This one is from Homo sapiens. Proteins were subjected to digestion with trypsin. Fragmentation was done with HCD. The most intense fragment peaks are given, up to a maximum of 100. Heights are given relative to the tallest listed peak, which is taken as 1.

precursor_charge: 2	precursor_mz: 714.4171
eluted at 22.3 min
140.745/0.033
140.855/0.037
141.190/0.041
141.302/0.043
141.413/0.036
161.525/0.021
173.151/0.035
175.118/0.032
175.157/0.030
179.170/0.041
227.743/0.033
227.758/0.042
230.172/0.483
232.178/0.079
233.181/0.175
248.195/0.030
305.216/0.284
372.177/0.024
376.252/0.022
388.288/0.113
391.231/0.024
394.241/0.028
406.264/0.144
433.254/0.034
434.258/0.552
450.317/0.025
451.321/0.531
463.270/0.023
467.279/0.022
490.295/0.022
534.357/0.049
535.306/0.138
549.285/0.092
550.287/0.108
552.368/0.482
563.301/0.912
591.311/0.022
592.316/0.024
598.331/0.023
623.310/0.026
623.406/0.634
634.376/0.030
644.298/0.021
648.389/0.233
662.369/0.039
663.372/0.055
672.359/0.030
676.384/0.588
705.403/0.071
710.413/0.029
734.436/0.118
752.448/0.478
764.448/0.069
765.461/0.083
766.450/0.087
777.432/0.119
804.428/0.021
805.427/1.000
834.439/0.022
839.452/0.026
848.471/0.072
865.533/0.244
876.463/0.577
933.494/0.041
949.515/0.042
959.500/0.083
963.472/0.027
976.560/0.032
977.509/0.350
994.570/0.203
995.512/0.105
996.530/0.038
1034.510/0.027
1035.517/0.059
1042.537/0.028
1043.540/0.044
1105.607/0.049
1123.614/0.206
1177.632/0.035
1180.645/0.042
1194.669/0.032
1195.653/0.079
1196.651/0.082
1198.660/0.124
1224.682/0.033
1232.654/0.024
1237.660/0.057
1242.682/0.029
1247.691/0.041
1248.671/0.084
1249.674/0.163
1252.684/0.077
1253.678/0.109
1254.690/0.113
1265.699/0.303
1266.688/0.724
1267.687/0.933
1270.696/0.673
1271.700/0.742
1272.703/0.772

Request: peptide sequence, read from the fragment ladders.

Neutral mass 1426.820 Da (precursor m/z 714.4171, 2+).

Reading the y ions from the C-terminus, with water plus a proton (19.018) as the start:
y1 451.321: +432.303 = K(+304.21)
y2 552.368: +101.047 = T
y3 623.406: +71.038 = A
y4 752.448: +129.042 = E
y5 865.533: +113.085 = L/I
y6 994.570: +129.037 = E
Last y ion to whole peptide (MH+): 433.26 = E with the terminal +304.21

Start at 1.007 (a proton) and follow the b series from the N-terminus:
b1 434.258: +433.251 = E with the terminal +304.21
b2 563.301: +129.043 = E
b3 676.384: +113.083 = L/I
b4 805.427: +129.043 = E
b5 876.463: +71.036 = A
b6 977.509: +101.046 = T
From the last b ion to the whole peptide (MH+, less water): 432.31 = K(+304.21)

The peptide matched here is [TMTpro]-EEIEATK[TMTpro]; its mass is calculated as 1426.816 Da. The mass differences alone cannot distinguish L from I.

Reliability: 90%
Other possibilities: [TMTpro]-EELEATK[TMTpro] (10%)
Annotated peaks, assuming the first: 305.216 [intact tag] | 372.177 [int. EIE] | 406.264 [a_1] | 434.258 [b_1] | 451.321 [y_1] | 534.357 [y_2-18] | 535.306 [a_2] | 552.368 [y_2] | 563.301 [b_2] | 623.406 [y_3] | 648.389 [a_3] | 676.384 [b_3] | 734.436 [y_4-18] | 752.448 [y_4] | 777.432 [a_4] | 805.427 [b_4] | 848.471 [a_5] | 865.533 [y_5] | 876.463 [b_5] | 949.515 [a_6] | 959.500 [b_6-18] | 976.560 [y_6-18] | 977.509 [b_6] | 994.570 [y_6]